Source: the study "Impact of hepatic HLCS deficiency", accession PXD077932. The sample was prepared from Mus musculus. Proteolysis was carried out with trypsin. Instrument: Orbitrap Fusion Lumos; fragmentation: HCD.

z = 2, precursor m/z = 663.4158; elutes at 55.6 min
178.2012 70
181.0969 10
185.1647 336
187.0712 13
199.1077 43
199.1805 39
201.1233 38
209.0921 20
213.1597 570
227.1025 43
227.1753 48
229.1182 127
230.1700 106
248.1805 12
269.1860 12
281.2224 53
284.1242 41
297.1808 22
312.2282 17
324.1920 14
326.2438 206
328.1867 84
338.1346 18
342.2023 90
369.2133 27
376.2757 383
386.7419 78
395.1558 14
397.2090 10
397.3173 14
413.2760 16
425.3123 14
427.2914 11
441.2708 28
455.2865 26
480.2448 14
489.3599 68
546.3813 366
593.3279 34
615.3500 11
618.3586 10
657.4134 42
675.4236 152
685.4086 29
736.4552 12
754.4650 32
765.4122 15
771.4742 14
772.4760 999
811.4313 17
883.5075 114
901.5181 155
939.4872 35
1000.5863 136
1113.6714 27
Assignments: y1 at 376.2757, y2 at 489.3599, y3 at 546.3813, y4 at 675.4236, y5 at 772.4760, y5(2+) at 386.7419, y6 at 901.5181, y7 at 1000.5863, y8 at 1113.6714, b2 at 213.1597, b3 at 326.2438, b4 at 425.3123, y4-18 at 657.4134, y5-18 at 754.4650, y6-18 at 883.5075, a2 at 185.1647, a4 at 397.3173, int. EG at 187.0712, int. EP-28 at 199.1077, int. LI-28 at 199.1805, int. VE-28 at 201.1233, int. EP-18 at 209.0921, int. EP at 227.1025, int. LI at 227.1753, int. VE at 229.1182, int. PEG at 284.1242, int. IVE-18 at 324.1920, int. IVE at 342.2023, int. PEGI at 397.2090, int. LIVE at 455.2865, tag ion at 230.1700
Best match: VLIVEPEGIK[TMT6plex]
How sure: confident, 99%
Modified residues: a TMT 6/10/11-plex tag on K10
Formula: C59[13C]4H109N12[15N]O17
Calculated monoisotopic mass: 1324.8169 Da
Measured neutral mass: 1324.817 Da
Stretches of unproven order: V1-L2